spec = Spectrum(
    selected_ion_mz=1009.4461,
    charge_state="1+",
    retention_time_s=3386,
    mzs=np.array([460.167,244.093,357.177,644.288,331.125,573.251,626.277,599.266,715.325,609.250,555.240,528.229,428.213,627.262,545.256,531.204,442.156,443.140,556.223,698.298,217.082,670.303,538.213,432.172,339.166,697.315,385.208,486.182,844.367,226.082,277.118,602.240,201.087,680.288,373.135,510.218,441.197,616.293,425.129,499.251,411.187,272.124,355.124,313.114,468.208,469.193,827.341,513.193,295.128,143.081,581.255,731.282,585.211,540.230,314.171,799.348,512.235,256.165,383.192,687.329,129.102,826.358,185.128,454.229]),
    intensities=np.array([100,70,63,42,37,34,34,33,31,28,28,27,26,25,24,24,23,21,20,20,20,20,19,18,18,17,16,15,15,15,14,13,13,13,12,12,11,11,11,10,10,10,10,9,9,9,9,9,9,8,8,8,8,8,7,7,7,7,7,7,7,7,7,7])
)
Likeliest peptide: SENELAAEF
Estimated confidence: 99%
PTMs: none
Formula: C43H64N10O18
Calculated mass: 1008.4400 Da
Mass error: -1.2 ppm
Protein match: Colorectal mutant cancer protein (MCC, P23508)
Location: 715-723
Organism: Homo sapiens
Precursor neutral mass: 1008.439 Da
Stretches of unproven order: S1-E2
Annotation: 295.128: y2; 217.082: b2; 331.125: b3; 460.167: b4; 573.251: b5; 644.288: b6; 715.325: b7; 844.367: b8; 277.118: y2-H2O; 442.156: b4-H2O; 443.140: b4-NH3; 555.240: b5-H2O; 556.223: b5-NH3; 626.277: b6-H2O; 627.262: b6-NH3; 697.315: b7-H2O; 698.298: b7-NH3; 826.358: b8-H2O; 827.341: b8-NH3; 432.172: a4; 545.256: a5; 616.293: a6; 687.329: a7; 143.081: internal-AA; 185.128: internal-LA; 201.087: internal-AE; 226.082: internal-EN-H2O; 244.093: internal-EN; 256.165: internal-LAA; 272.124: internal-AAE; 314.171: internal-ELA; 339.166: internal-NEL-H2O; 355.124: internal-ENE-H2O; 357.177: internal-NEL; 373.135: internal-ENE; 385.208: internal-ELAA; 428.213: internal-NELA

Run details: Taxon: Homo sapiens. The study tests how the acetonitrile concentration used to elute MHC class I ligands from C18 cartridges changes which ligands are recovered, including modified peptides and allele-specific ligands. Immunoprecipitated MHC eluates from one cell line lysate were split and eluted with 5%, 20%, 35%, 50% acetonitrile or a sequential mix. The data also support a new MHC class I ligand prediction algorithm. Recorded for this sample: strain: LP-1; material: cell line MHC class I immunopeptides; extract: 35% acetonitrile C18 elution. Take into account that no protease digestion was applied to these peptides. Instrument: Q Exactive, HCD.